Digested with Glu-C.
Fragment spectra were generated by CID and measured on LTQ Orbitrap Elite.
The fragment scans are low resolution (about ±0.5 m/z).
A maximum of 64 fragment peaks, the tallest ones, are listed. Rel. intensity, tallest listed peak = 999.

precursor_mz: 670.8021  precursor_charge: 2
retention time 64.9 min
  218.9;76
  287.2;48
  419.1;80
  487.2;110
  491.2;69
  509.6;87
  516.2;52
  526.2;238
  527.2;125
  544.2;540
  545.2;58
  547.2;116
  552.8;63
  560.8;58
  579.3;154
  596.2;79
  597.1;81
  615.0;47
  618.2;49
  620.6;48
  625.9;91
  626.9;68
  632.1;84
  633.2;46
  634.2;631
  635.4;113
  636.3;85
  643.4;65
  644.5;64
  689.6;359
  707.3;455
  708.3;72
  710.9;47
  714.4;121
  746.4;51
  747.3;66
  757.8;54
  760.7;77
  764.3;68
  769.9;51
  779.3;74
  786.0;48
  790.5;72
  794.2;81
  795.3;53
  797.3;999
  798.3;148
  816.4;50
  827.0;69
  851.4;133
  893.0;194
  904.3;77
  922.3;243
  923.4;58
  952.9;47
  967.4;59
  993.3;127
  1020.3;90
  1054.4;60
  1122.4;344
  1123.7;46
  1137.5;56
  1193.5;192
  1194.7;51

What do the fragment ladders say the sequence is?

The uncharged mass of the precursor at m/z 670.8021 (2+) is 1339.590 Da.

The y ladder begins at 19.018 (water plus a proton) and is read from the C-terminus:
y2 218.9: +199.9 = a gap (could be A + E, or L/I + S, or T + V, in either order)
y4 419.1: +200.2 = a gap (could be A + E, or L/I + S, or T + V, in either order)
y5 547.2: +128.1 = K/Q
y6 634.2: +87.0 = S
y7 797.3: +163.1 = Y
y9 967.4: +170.1 = a gap (could be A + V, or G + L/I, in either order)
y10 1054.4: +87.0 = S
Gap from the last y ion to MH+: 286.2 = residues not identified by this step

Reading from the N-terminal end, the b series starts at a proton (1.007):
b? 287.2: +286.2 = residues not identified by this step
b? 544.2: +257.0 = a gap (could be A + W, or C(+57.02) + P, or E + K/Q, or R + T, in either order)
b? 707.3: +163.1 = Y
b? 794.2: +86.9 = S
b? 922.3: +128.1 = K/Q
b? 993.3: +71.0 = A
b? 1122.4: +129.1 = E
b? 1193.5: +71.1 = A
Difference between MH+ less water and the last b ion: 129.1 = E

Partial sequence: {286.2}S{170.1}YS(K/Q)AEAE.

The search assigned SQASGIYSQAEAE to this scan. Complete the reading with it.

The gap of 286.2 is SQA, calculated 286.128.
The gap of 170.1 is GI, calculated 170.106.
The whole peptide comes to 1339.589 Da, against 1339.590 measured.

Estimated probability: 99%
Peak assignments: y2 +AE 218.9, y4 +AE 419.1, y5 +Q 547.2, y6 +S 634.2, y7 +Y 797.3, y9 +GI 967.4, y10 +S 1054.4, b3 +SQA 287.2, b6 +SGI 544.2, b7 +Y 707.3, b8 +S 794.2, b9 +Q 922.3, b10 +A 993.3, b11 +E 1122.4, b12 +A 1193.5, y7-18 779.3, b6-18 526.2, b9-18 904.3, a6 516.2, b6 M+1 545.2, y6 M+1 635.4, b7 M+1 708.3, b8 M+1 795.3, y7 M+1 798.3, b9 M+1 923.4